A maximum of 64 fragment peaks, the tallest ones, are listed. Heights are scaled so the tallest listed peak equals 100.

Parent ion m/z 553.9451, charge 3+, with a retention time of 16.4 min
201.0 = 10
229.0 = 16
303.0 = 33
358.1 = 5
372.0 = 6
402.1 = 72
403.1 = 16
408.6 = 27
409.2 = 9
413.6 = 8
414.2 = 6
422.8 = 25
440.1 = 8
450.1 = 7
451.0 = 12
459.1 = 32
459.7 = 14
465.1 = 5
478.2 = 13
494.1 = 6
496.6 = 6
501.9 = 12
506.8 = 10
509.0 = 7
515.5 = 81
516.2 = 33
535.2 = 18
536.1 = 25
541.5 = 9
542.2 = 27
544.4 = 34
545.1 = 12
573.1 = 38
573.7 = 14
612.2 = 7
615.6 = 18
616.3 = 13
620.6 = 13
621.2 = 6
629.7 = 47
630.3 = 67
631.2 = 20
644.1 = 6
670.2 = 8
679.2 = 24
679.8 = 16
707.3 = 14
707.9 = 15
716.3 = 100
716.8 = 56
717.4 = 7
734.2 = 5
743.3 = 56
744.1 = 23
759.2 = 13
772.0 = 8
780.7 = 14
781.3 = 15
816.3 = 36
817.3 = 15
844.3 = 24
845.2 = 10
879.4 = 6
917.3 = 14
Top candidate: VEGKDDVTGEDLVQR
P(correct): 0.99
Calculated mass: 1658.8111 Da; Precursor mass error: +1.4 ppm; Measured neutral mass: 1658.813 Da; Order not fixed by the main ion series: G3-K4, Q14-R15
Assignments: 201.0 -> a2 | 229.0 -> b2 | 303.0 -> y2 | 372.0 -> b7(2+) | 402.1 -> y3 | 403.1 -> y3 isotope | 408.6 -> y7(2+) | 413.6 -> b8-H2O(2+) | 414.2 -> b4 | 422.8 -> b8(2+) | 450.1 -> y8-H2O(2+) | 459.1 -> y8(2+) | 506.8 -> b10-H2O(2+) | 516.2 -> b10(2+) | 573.1 -> b11(2+) | 612.2 -> y5-H2O | 629.7 -> b12(2+) | 630.3 -> y5 | 631.2 -> y5 isotope | 644.1 -> b6 | 716.3 -> y13(2+) | 734.2 -> b14-H2O(2+) | 743.3 -> b7 or b14(2+) | 759.2 -> y6 | 772.0 -> y14-H2O(2+) | 781.3 -> y14(2+) | 816.3 -> y7 | 817.3 -> y7 isotope | 844.3 -> b8 | 845.2 -> b8 isotope | 917.3 -> y8

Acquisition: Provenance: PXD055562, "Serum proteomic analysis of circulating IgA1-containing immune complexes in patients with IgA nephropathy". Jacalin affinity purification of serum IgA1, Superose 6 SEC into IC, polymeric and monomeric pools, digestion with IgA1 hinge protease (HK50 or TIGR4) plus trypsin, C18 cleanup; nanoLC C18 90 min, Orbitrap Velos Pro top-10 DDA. Conditions of this sample: organism: Homo sapiens; material: blood serum; extract: polymeric IgA1 fraction. The digesting enzyme was trypsin. Acquisition was done on LTQ Orbitrap Velos. MS2 resolution: low (0.5 m/z tolerance).